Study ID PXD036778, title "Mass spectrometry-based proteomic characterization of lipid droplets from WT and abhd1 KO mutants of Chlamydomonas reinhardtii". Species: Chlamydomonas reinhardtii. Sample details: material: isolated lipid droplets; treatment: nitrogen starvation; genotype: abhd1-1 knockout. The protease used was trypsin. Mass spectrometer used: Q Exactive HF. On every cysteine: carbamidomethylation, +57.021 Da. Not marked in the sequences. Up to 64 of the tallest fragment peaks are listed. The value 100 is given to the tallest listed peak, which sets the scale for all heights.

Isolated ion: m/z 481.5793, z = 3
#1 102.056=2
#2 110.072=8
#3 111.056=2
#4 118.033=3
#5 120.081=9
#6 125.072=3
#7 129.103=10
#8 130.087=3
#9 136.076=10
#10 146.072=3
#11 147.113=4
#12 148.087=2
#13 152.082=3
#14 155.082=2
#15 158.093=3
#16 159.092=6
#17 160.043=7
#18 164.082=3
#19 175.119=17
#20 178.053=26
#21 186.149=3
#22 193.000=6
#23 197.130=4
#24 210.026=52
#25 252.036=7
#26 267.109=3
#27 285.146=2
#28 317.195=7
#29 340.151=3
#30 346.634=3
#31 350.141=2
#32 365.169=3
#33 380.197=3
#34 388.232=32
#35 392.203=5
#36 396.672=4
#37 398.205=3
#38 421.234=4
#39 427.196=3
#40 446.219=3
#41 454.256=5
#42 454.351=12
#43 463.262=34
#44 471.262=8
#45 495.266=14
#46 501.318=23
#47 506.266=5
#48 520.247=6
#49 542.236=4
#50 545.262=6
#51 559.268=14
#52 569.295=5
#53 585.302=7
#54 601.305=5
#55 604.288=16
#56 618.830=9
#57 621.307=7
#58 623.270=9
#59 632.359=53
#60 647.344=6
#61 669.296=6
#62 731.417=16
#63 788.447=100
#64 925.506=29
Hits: {"AAVM[Oxidation]EHGVMLAAAR": 0.99}
Modifications: oxidation on M4 | Mass error: -0.6 ppm | Cleavages seen: 9 of 13 | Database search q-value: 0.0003 | Organism: Chlamydomonas reinhardtii | Measured neutral mass: 1441.716 Da | Stretches of unproven order: A1-V3, M4-E5
Explained peaks: 175.119 (y1 +R) | 317.195 (y3 +AA) | 388.232 (y4 +A) | 501.318 (y5 +L) | 632.359 (y6 +M) | 731.417 (y7 +V) | 788.447 (y8 +G) | 925.506 (y9 +H) | 463.262 (y9++) | 601.305 (y11++ +M[Oxidation]E) | 158.093 (y1-NH3) | 569.295 (y11-CH4SO++) | 125.072 (b2-H2O) | 267.109 (EH internal) | 102.056 (Imm-E) | 110.072 (Imm-H)